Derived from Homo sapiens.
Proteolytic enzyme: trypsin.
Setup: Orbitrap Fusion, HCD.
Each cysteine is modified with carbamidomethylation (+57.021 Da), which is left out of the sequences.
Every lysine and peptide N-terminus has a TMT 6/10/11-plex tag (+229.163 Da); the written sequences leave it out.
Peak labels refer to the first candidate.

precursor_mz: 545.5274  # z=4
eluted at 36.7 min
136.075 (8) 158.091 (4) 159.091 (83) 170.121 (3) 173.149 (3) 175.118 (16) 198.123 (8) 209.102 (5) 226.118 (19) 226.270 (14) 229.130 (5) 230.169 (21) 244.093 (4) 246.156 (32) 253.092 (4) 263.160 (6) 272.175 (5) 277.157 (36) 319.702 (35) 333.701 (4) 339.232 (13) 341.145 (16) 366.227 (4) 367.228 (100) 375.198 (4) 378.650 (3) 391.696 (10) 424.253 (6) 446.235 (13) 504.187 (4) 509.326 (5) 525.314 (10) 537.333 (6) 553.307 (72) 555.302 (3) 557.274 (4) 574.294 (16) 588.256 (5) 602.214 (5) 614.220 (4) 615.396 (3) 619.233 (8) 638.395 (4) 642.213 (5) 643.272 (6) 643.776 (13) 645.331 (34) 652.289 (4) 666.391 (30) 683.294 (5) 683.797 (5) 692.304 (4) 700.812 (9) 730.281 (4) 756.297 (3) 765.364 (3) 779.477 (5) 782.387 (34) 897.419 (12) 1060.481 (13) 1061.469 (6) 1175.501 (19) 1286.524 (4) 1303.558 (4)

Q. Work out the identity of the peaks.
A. y1 at 175.118; y2 at 246.156; y3 at 375.198; y4 at 446.235; y5 at 574.294; y6 at 645.331; y7 at 782.387; y7(2+) at 391.696; y8 at 897.419; y9 at 1060.481; y10 at 1175.501; y10(2+) at 588.256; y11 at 1303.558; y11(2+) at 652.289; y12(2+) at 700.812; b1 at 367.228; b2 at 553.307; b2(2+) at 277.157; b3 at 666.391; b3(2+) at 333.701; b4 at 779.477; y1-NH3 at 158.091; y2-NH3 at 229.130; y7-NH3 at 765.364; y11-NH3 at 1286.524; y11-H2O(2+) at 643.272; y11-NH3(2+) at 643.776; y12-NH3(2+) at 692.304; a1 at 339.232; a2 at 525.314; a3 at 638.395; PQ-CO internal at 198.123; HA internal at 209.102; PQ internal at 226.118; QD internal at 244.093; DH internal at 253.092; PQD internal at 341.145; PQDYD internal at 619.233; PQDYDH internal at 756.297; imm(Y) at 136.075; imm(W) at 159.091; whole tag at 230.169

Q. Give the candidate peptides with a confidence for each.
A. HWILPQDYDHAQAEAR (confidence 99%)

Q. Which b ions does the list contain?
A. b1, b2, b3 and b4.

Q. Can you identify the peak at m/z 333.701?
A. m/z 333.701 corresponds to b3(2+), i.e. the first 3 residues (HWI), charge 2+.